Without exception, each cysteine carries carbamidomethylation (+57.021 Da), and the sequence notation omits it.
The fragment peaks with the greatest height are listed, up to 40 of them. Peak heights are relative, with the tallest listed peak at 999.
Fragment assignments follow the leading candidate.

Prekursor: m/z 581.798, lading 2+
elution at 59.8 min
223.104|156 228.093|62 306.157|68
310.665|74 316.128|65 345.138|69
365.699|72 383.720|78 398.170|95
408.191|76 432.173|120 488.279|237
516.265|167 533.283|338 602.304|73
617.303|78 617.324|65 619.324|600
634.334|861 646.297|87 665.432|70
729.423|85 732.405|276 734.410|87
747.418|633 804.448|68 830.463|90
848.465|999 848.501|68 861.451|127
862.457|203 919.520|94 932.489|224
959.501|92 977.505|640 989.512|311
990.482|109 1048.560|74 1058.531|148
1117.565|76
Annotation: y_2 = 306.16, y_4 = 533.28, y_5 = 634.33, y_6 = 747.42, y_7 = 848.47, y_8 = 977.51, y_4-NH3 = 516.27, y_5-NH3 = 617.30, y_6-NH3++ = 365.70, y_7-H2O = 830.46, y_8-H2O = 959.50, b_4-H2O = 398.17
Candidate peptides:
- NAETITNLMR	0.99
PTMs: none | Formula: C47H83N15O17S | Intensity explained: 52% | Cleavages seen: 6 of 9 | Protein's organism: Schizosaccharomyces pombe
Probably co-isolated: SSGAEIMEAIR (2+), giving b_5 = 432.17, y_4 = 488.28, y_5 = 619.32, y_6 = 732.41, y_7 = 861.45, y_8 = 932.49, y_9 = 989.51

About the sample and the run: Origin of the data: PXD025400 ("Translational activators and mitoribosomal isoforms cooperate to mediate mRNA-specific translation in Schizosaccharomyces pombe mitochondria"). This sample is of Schizosaccharomyces pombe 927 origin. Experimental condition: material: mitochondria; extract: anti-cMyc immunoprecipitate. The digest was prepared with trypsin. The peptides were measured on timsTOF Pro.